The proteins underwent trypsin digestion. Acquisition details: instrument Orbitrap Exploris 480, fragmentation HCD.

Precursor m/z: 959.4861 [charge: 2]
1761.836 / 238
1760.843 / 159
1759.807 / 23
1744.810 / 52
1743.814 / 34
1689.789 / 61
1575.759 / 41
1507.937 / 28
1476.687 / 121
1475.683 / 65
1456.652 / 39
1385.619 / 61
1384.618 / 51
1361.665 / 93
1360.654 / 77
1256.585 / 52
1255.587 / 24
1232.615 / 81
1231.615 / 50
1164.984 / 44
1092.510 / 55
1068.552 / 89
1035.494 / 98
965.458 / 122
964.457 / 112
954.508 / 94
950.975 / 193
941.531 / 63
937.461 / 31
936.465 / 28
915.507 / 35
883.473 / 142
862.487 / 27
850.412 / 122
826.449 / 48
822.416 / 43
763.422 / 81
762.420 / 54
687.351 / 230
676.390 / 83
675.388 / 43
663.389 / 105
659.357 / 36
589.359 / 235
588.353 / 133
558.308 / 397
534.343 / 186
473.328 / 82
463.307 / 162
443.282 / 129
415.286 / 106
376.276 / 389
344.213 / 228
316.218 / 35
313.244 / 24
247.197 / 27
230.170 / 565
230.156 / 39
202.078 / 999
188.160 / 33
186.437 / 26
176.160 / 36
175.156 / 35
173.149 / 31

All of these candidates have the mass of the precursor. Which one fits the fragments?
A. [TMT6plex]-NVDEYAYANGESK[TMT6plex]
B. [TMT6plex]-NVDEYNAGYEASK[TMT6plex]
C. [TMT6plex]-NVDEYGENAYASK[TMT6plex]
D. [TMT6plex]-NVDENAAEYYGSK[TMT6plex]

B: [TMT6plex]-NVDEYNAGYEASK[TMT6plex]. Number of matched b and y ions: 12 for A, 21 for B, 13 for C and 9 for D.

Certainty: 99%
Assignments:
tag ion	230.170
b3	558.308
y1	376.276
b4	687.351
b1	344.213
p-NH3++	950.975
y3	534.343
y2	463.307
y6	883.473
b2	443.282
b6 isotope	965.458
b5	850.412
b6	964.457
a2	415.286
y4	663.389
b7	1035.494
y7	954.508
y10 isotope	1361.665
y8	1068.552
y10	1360.654
y11	1475.683
b10 isotope	1385.619
b8	1092.510
b10	1384.618
y9	1231.615
y5	826.449
a5	822.416
a4	659.357
a1	316.218
a6 isotope	937.461
a6	936.465
b9	1255.587